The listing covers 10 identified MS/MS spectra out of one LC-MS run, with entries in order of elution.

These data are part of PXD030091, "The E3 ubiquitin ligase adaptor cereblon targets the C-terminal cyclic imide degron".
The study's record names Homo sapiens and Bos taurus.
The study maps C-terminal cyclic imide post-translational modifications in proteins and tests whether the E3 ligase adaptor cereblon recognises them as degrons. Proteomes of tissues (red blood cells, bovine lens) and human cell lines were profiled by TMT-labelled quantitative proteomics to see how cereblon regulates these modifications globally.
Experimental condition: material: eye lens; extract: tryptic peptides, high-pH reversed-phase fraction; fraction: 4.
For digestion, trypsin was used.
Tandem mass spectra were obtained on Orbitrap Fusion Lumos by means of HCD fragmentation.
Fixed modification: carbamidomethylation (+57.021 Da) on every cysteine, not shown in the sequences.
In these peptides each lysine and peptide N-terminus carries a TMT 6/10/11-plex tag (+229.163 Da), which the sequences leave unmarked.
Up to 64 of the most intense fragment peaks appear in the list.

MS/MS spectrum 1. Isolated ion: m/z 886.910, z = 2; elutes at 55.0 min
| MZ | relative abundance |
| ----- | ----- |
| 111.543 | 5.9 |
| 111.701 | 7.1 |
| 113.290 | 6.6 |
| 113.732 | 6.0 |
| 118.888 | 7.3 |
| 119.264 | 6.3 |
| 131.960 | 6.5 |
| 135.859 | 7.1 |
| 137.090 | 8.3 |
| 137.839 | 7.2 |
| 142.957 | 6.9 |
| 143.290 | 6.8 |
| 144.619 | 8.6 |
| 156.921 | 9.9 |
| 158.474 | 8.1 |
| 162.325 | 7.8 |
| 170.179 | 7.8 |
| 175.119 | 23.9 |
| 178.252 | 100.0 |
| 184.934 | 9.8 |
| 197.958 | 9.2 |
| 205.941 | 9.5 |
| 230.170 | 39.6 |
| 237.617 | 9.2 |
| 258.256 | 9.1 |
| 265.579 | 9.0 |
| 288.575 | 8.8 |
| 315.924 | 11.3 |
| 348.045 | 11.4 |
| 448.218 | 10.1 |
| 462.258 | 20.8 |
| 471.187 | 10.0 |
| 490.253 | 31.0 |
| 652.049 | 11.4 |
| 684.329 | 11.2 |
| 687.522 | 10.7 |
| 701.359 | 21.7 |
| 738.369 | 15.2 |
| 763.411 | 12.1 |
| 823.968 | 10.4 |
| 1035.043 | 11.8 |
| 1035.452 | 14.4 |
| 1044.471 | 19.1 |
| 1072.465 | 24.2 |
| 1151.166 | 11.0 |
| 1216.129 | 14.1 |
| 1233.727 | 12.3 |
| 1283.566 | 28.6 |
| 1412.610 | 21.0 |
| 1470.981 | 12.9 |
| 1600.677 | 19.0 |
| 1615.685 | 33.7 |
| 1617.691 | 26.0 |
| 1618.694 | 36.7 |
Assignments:
- 175.119: y1 +R
- 701.359: y6
- 1035.452: y9 +SSC
- 1412.610: y12 +EFT
- 490.253: b2 +ME
- 738.369: b4 +FT
- 1072.465: b7 +SSC
- 1283.566: b9 +PN
- 684.329: y6-NH3
- 462.258: a2
- 1044.471: a7
- 230.170: cleaved tag
Candidate: MEFTSSCPNVSER, 99%
Neutral mass: 1771.805 Da | Stretches of unproven order: F3-T4, S5-C7, P8-N9, V10-E12

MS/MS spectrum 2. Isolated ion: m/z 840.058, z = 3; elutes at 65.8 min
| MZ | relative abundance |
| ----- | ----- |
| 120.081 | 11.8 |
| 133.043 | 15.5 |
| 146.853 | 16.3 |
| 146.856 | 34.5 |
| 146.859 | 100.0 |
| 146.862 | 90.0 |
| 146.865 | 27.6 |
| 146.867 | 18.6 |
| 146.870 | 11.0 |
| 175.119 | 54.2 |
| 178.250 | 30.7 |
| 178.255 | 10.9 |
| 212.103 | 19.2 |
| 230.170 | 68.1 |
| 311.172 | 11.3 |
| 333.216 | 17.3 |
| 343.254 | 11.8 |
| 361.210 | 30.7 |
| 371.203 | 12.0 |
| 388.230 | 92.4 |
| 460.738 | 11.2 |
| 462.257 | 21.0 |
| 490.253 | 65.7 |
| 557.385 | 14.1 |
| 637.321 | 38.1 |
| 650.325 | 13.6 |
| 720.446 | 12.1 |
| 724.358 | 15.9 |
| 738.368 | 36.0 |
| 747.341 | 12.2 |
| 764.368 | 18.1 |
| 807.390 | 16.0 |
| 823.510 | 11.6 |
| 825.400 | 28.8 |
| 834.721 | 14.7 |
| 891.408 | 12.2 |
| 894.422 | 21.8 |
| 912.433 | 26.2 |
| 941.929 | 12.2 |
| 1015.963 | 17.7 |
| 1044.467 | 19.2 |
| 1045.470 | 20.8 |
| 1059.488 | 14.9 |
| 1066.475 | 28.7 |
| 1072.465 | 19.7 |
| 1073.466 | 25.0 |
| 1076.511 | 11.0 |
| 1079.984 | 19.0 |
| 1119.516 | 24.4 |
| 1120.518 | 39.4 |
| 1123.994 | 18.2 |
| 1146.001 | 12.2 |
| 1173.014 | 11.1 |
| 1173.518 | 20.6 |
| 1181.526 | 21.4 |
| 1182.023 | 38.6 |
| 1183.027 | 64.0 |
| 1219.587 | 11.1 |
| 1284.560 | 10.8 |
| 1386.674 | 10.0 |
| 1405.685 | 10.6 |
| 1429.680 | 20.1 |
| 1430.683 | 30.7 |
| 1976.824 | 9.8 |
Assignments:
- 175.119: y1 +R
- 388.230: y3 +NV
- 650.325: y5 +FD
- 764.368: y6 +N
- 460.738: y7++ +R
- 361.210: b1 +M
- 490.253: b2 +E
- 637.321: b3 +F
- 738.368: b4 +T
- 825.400: b5 +S
- 912.433: b6 +S
- 1072.465: b7 +C
- 371.203: y3-NH3
- 747.341: y6-NH3
- 1119.516: y9-NH3
- 1429.680: y12-NH3
- 807.390: b5-H2O
- 894.422: b6-H2O
- 333.216: a1
- 462.257: a2
- 1044.467: a7
- 311.172: internal-PNV
- 120.081: imm F
- 133.043: imm C(cam)
- 230.170: cleaved tag
- 1045.470: a7 isotope
- 1073.466: b7 isotope
- 1430.683: y12-NH3 isotope
Candidate: MEFTSSCPNVSERNFDNVR, 99%
Organism: Bos taurus | Neutral mass: 2517.152 Da | Stretches of unproven order: P8-E12, F15-D16, N17-V18

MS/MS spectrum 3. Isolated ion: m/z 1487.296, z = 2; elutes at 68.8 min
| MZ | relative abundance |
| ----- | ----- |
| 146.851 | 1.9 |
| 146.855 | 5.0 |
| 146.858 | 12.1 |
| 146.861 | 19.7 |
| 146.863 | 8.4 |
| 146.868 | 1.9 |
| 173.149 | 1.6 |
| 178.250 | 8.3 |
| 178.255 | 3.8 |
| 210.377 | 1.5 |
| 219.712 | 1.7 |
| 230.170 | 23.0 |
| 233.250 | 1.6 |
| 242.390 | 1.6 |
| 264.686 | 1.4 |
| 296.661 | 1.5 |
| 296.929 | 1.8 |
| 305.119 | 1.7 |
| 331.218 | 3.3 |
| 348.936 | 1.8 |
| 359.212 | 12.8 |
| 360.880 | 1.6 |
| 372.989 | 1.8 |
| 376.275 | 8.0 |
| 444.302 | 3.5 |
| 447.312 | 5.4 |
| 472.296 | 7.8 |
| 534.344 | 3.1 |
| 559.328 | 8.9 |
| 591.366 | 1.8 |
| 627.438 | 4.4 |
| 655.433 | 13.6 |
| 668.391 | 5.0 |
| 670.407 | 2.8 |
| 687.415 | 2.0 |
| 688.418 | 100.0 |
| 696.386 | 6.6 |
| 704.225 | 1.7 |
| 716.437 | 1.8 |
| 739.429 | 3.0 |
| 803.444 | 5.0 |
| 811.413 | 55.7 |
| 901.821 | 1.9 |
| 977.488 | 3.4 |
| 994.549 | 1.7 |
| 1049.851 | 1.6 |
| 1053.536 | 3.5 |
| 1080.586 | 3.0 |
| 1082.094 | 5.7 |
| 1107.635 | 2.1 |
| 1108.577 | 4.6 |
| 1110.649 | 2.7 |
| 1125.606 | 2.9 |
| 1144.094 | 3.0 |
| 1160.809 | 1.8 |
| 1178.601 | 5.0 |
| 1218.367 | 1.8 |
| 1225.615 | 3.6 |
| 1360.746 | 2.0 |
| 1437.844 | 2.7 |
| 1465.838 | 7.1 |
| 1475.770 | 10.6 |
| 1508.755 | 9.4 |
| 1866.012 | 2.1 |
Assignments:
- 376.275: y1 +K
- 447.312: y2 +A
- 534.344: y3 +S
- 591.366: y4 +G
- 688.418: y5 +P
- 803.444: y6 +D
- 1053.536: y8 +SY
- 1225.615: y10 +TA
- 1508.755: y12 +PW
- 1866.012: y13 +K
- 1082.094: y16++ +PSL
- 359.212: b1 +E
- 472.296: b2 +I
- 559.328: b3 +S
- 696.386: b4 +H
- 811.413: b5 +D
- 1108.577: b8 +PSL
- 1465.838: b9 +K
- 670.407: y5-H2O
- 977.488: b7-H2O
- 331.218: a1
- 444.302: a2
- 668.391: a4
- 1080.586: a8
- 1437.844: a9
- 655.433: internal-PSLK
- 230.170: cleaved tag
Candidate: EISHDPSLKPWTASYDPGSAK, 99%
Organism: Bos taurus | Neutral mass: 2972.577 Da | Stretches of unproven order: P6-L8, P10-W11, T12-A13, S14-Y15

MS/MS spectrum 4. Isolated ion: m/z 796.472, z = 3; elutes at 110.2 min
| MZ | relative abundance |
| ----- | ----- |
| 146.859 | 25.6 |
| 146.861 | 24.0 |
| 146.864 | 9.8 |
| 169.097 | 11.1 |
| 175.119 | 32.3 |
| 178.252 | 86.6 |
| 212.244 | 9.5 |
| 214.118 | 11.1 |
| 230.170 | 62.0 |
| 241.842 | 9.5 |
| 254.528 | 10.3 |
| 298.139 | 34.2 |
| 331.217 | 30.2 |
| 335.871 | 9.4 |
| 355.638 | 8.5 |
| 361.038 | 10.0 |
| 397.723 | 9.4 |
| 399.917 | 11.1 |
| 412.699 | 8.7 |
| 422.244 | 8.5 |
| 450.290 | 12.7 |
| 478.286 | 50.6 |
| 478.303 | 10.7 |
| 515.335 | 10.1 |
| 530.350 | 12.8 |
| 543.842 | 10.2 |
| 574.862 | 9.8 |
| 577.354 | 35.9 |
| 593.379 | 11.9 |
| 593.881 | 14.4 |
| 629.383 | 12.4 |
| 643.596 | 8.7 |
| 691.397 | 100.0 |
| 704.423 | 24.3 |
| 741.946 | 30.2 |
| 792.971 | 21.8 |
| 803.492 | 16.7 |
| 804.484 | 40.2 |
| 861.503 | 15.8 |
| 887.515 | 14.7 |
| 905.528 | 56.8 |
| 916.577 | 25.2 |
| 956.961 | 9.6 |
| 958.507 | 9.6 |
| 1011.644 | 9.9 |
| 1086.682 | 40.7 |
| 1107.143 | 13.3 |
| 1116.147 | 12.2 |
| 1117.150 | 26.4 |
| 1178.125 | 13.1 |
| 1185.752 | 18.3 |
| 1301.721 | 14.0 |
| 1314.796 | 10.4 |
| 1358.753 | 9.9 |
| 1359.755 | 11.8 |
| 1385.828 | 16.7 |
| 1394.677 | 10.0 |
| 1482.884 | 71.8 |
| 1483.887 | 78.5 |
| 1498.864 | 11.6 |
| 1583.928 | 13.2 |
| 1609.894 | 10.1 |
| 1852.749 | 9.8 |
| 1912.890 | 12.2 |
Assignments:
- 175.119: y1 +R
- 704.423: y4 +GKD
- 803.492: y5 +V
- 916.577: y6 +L
- 515.335: y7++ +I
- 1086.682: y8 +G
- 543.842: y8++
- 1185.752: y9 +V
- 593.379: y9++
- 1314.796: y10 +E
- 1385.828: y11 +A
- 1482.884: y12 +P
- 741.946: y12++
- 1583.928: y13 +T
- 331.217: b1 +T
- 478.286: b2 +F
- 577.354: b3 +V
- 691.397: b4 +N
- 804.484: b5 +I
- 905.528: b6 +T
- 1301.721: b10
- 1358.753: b11 +G
- 1107.143: b17++
- 629.383: y3-H2O
- 1011.644: y7-H2O
- 887.515: b6-H2O
- 450.290: a2
- 169.097: internal-PA
- 214.118: internal-VN
- 298.139: internal-PAE
- 230.170: cleaved tag
- 593.881: y9++ isotope
- 1359.755: b11 isotope
- 1483.887: y12 isotope
Candidate: TFVNITPAEVGILVGKDR, 99%
Neutral mass: 2386.394 Da | Stretches of unproven order: G15-D17

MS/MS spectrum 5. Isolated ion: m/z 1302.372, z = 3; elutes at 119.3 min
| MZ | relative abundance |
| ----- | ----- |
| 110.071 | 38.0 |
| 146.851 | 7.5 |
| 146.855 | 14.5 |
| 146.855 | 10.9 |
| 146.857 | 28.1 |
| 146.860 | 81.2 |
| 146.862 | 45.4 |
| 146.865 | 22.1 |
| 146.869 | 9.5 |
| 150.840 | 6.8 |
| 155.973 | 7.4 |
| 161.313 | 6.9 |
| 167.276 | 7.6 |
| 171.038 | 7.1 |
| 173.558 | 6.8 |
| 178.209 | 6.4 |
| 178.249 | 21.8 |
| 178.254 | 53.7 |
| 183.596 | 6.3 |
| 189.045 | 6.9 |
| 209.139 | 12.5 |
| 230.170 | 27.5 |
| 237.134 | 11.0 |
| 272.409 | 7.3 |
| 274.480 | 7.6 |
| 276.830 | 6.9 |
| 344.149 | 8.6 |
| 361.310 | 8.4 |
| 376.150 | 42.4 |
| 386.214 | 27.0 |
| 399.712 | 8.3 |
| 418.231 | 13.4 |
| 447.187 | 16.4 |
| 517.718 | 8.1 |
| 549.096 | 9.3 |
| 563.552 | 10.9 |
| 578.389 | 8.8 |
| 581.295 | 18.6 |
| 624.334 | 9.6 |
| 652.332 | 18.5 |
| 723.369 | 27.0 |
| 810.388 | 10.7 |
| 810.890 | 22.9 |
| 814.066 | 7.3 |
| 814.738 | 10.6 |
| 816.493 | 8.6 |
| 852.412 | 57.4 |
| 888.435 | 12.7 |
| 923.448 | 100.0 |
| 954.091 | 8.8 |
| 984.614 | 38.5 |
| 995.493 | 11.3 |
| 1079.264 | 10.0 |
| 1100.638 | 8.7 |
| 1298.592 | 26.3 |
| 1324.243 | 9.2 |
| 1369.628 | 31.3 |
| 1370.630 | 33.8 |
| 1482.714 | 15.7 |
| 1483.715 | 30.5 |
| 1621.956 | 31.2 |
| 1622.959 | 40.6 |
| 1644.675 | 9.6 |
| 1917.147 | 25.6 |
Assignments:
- 386.214: y4
- 984.614: y7 +QLK
- 1621.956: y13
- 1917.147: y16 +PVV
- 418.231: b2 +MG
- 581.295: b3 +Y
- 652.332: b4 +A
- 723.369: b5 +A
- 852.412: b6 +E
- 923.448: b7 +A
- 1298.592: b10 +PYD
- 1369.628: b11 +A
- 1482.714: b12 +I
- 810.388: b13++ +H
- 888.435: b15++ +VG
- 624.334: a4
- 376.150: internal-PYD
- 447.187: internal-APYD
- 110.071: imm H
- 230.170: cleaved tag
- 1370.630: b11 isotope
- 1622.959: y13 isotope
Candidate: MGYAAEAPYDAIHVGAAAPVVPQALIDQLKPGGR, 90%
Organism: Bos taurus | Neutral mass: 3904.094 Da | Stretches of unproven order: M1-G2, P8-D10, V14-G15, P19-V21, P22-D27, Q28-K30, P31-R34

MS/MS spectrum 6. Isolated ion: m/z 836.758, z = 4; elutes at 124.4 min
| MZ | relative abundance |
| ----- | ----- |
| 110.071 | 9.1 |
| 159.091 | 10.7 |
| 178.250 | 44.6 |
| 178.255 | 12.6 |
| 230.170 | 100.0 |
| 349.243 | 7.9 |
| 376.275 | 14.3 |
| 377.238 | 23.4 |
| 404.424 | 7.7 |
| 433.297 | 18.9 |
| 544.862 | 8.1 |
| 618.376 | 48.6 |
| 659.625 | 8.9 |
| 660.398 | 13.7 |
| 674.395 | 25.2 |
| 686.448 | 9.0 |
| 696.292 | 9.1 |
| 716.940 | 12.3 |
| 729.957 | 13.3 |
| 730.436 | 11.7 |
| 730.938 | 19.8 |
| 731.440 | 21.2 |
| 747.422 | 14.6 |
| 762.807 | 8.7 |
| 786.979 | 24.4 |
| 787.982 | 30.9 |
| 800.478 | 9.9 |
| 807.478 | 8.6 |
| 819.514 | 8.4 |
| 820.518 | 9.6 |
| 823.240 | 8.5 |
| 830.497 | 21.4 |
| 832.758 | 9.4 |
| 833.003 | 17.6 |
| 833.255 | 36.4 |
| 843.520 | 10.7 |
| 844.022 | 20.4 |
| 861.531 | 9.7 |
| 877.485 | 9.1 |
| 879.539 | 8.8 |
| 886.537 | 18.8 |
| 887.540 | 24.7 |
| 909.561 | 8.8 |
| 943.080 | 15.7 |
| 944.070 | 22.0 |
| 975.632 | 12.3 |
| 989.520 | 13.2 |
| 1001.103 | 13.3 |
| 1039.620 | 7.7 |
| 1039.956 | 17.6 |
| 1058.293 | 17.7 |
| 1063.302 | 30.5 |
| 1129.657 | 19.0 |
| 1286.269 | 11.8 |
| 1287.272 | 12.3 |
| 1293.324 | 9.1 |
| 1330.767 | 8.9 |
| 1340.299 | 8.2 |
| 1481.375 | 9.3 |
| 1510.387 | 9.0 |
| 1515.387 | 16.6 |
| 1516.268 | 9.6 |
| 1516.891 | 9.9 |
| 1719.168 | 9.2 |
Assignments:
- 376.275: y1 +K
- 433.297: y2 +G
- 618.376: y4 +GQ
- 975.632: y5 +K
- 544.862: y6++ +L
- 729.957: y9++ +LEQ
- 886.537: y12++ +LAE
- 943.080: y13++ +L
- 377.238: b1 +F
- 747.422: b4 +LEQ
- 989.520: b6 +QN
- 730.436: b8++ +KI
- 786.979: b9++ +L
- 843.520: b10++ +L
- 349.243: a1
- 230.170: cleaved tag
- 730.938: b8++ isotope
- 731.440: b8++ 2nd isotope
- 844.022: b10++ isotope
Candidate: FLEQQNKILLAELEQLKGQGK, 99%
Neutral mass: 3343.003 Da | Stretches of unproven order: L2-Q4, Q5-N6, K7-I8, A11-E12, L13-Q15, G18-Q19

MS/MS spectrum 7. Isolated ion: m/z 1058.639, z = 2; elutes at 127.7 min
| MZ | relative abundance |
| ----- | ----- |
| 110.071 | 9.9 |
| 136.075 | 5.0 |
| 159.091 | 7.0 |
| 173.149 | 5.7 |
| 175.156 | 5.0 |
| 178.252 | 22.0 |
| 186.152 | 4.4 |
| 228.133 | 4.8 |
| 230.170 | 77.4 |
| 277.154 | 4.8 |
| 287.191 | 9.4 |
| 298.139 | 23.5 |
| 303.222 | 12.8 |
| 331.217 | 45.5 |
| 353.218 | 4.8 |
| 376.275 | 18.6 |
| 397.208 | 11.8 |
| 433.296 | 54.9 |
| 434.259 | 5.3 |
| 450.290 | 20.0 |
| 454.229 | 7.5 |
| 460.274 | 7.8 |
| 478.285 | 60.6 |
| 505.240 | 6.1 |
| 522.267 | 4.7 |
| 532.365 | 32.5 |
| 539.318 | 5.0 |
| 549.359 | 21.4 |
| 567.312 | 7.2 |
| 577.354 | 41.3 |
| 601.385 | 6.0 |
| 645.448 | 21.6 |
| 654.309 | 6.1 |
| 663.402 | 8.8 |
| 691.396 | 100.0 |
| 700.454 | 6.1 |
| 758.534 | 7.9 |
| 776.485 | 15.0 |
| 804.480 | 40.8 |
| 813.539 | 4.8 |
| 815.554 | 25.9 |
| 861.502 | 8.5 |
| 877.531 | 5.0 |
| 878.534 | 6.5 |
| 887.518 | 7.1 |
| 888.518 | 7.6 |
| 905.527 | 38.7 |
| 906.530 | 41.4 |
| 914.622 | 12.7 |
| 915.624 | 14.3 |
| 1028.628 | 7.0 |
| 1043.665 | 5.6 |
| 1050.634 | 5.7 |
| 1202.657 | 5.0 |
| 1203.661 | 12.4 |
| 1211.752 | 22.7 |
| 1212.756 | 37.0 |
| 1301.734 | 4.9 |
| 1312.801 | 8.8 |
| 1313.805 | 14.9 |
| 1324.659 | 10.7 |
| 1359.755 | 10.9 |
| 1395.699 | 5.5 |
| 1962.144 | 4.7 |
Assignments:
- 376.275: y1 +K
- 433.296: y2 +G
- 532.365: y3 +V
- 645.448: y4 +L
- 758.534: y5 +I
- 815.554: y6 +G
- 914.622: y7 +V
- 1043.665: y8 +E
- 1211.752: y10 +PA
- 1312.801: y11 +T
- 331.217: b1 +T
- 478.285: b2 +F
- 577.354: b3 +V
- 691.396: b4 +N
- 804.480: b5 +I
- 905.527: b6 +T
- 1202.657: b9 +PAE
- 1301.734: b10 +V
- 460.274: b2-H2O
- 887.518: b6-H2O
- 303.222: a1
- 450.290: a2
- 549.359: a3
- 663.402: a4
- 776.485: a5
- 877.531: a6
- 228.133: internal-NI
- 298.139: internal-PAE
- 397.208: internal-PAEV
- 454.229: internal-PAEVG
- 567.312: internal-PAEVGI
- 230.170: cleaved tag
- 888.518: b6-H2O isotope
- 906.530: b6 isotope
- 915.624: y7 isotope
Candidate: TFVNITPAEVGILVGK, 99%
Neutral mass: 2115.263 Da | Stretches of unproven order: P7-A8

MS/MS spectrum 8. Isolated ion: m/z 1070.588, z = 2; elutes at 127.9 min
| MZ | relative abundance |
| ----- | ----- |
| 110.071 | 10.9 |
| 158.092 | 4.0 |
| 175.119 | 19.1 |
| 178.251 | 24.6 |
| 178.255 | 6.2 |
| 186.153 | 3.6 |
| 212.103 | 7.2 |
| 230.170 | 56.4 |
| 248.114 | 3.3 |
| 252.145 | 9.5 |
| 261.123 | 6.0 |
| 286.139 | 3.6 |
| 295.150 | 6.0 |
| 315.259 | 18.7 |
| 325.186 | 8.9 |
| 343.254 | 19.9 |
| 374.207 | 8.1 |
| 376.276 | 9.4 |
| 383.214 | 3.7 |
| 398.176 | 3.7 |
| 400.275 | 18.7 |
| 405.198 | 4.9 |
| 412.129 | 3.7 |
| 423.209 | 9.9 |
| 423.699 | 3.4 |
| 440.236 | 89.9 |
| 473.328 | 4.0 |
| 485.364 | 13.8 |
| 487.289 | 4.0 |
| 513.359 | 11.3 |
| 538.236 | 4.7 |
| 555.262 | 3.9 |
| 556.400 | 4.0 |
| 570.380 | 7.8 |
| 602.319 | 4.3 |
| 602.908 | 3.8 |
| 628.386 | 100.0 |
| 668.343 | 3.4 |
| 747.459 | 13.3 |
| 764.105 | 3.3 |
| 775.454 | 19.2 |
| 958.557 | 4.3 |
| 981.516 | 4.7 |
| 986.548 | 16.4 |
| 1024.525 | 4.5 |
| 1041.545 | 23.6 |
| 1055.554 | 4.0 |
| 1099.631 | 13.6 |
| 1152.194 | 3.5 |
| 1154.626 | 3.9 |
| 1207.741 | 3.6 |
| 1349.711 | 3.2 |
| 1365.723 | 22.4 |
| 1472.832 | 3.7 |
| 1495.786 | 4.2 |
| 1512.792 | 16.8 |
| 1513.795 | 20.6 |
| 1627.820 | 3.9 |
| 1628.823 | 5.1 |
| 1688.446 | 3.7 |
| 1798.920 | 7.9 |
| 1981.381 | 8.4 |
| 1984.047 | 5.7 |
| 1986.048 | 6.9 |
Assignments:
- 175.119: y1 +R
- 383.214: y3 +AH
- 440.236: y4 +G
- 555.262: y5 +D
- 668.343: y6 +I
- 1041.545: y9 +PYL
- 1154.626: y10 +L
- 1365.723: y12 +PN
- 1512.792: y13 +F
- 1627.820: y14 +D
- 343.254: b1 +L
- 400.275: b2 +G
- 513.359: b3 +L
- 628.386: b4 +D
- 775.454: b5 +F
- 986.548: b7 +PN
- 1099.631: b8 +L
- 1472.832: b11 +PYL
- 158.092: y1-NH3
- 295.150: y2-NH3
- 423.209: y4-NH3
- 538.236: y5-NH3
- 1024.525: y9-NH3
- 315.259: a1
- 485.364: a3
- 747.459: a5
- 958.557: a7
- 212.103: internal-PN
- 261.123: internal-PY
- 286.139: internal-GLD
- 325.186: internal-PNL
- 374.207: internal-LPY
- 487.289: internal-LPYL
- 602.319: internal-PYLID
- 110.071: imm H
- 230.170: cleaved tag
- 1513.795: y13 isotope
- 1628.823: y14 isotope
Candidate: LGLDFPNLPYLIDGAHR, 99%
Neutral mass: 2139.161 Da | Stretches of unproven order: P6-N7, P9-L11, A15-H16

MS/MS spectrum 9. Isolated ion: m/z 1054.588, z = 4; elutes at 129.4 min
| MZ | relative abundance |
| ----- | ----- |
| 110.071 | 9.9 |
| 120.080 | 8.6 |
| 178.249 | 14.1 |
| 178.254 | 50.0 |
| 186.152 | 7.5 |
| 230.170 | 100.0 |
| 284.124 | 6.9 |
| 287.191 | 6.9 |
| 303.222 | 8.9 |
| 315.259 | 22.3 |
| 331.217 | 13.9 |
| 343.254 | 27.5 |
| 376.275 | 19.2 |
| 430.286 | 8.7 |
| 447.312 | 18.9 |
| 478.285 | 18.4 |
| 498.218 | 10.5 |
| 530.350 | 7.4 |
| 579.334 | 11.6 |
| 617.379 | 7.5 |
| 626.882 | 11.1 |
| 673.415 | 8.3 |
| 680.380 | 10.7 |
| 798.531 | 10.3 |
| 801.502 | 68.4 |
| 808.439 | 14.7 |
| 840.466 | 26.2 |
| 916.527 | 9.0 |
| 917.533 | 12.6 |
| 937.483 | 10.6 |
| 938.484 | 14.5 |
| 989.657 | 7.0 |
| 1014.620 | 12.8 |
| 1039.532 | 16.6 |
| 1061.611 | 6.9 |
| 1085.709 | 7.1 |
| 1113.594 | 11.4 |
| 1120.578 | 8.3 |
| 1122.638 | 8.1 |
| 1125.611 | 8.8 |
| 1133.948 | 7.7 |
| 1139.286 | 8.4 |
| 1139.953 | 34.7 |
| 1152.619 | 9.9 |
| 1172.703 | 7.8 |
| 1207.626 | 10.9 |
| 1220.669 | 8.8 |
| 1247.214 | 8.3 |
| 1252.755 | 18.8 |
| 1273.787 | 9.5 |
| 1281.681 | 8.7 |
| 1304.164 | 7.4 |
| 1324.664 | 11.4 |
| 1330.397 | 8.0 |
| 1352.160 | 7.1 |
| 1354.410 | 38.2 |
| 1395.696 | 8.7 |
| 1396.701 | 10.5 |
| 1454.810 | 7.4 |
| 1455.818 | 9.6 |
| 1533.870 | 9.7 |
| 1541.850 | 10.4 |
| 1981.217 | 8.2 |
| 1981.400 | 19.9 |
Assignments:
- 376.275: y1 +K
- 447.312: y2 +A
- 801.502: y6
- 916.527: y7 +D
- 1273.787: y8 +K
- 331.217: b1 +T
- 478.285: b2 +F
- 579.334: b3 +T
- 680.380: b4 +T
- 808.439: b5 +Q
- 937.483: b6 +E
- 430.286: y2-NH3
- 303.222: a1
- 530.350: internal-TAK
- 120.080: imm F
- 230.170: cleaved tag
Candidate: TFTTQETITNAETAKEWFLLSAKDPSAVAK, 90%
Organism: Bos taurus | Neutral mass: 4214.323 Da | Stretches of unproven order: T7-A22, P25-V28

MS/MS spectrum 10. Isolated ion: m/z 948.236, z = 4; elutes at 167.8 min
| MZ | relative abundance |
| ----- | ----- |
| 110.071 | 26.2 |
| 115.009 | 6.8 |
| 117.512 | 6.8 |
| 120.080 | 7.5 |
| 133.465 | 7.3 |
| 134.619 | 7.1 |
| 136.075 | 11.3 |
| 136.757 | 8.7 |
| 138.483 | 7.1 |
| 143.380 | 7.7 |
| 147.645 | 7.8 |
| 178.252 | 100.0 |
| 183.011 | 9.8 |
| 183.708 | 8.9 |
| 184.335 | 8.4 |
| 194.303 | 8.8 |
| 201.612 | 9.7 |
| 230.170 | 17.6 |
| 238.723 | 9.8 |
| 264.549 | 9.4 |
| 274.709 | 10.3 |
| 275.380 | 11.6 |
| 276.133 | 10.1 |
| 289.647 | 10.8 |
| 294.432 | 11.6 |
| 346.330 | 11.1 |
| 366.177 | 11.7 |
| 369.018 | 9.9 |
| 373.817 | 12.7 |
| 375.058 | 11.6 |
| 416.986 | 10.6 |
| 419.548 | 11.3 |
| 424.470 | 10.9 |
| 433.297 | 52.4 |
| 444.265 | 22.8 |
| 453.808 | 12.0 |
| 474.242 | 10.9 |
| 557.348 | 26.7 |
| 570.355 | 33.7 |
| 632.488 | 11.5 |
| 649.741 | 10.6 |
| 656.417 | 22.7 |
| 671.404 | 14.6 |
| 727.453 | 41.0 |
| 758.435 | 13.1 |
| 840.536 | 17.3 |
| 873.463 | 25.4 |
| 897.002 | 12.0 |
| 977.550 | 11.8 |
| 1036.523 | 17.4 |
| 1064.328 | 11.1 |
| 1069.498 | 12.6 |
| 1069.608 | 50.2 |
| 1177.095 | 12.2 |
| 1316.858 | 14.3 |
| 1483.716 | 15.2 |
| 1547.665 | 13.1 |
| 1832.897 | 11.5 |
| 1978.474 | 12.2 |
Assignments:
- 433.297: y2 +GK
- 570.355: y3 +H
- 671.404: y4 +T
- 758.435: y5 +S
- 873.463: y6 +D
- 1036.523: y7 +Y
- 444.265: b2 +VD
- 557.348: b3 +I
- 656.417: b4 +V
- 727.453: b5 +A
- 840.536: b6 +I
- 1069.608: b8 +ND
- 276.133: internal-FQ
- 366.177: internal-DLH
- 110.071: imm H
- 120.080: imm F
- 136.075: imm Y
- 230.170: cleaved tag
Candidate: VDIVAINDPFIDLHYMVYMFQYDSTHGK, 90%
Neutral mass: 3788.915 Da | Stretches of unproven order: V1-D2, N7-D8, P9-Q21, G27-K28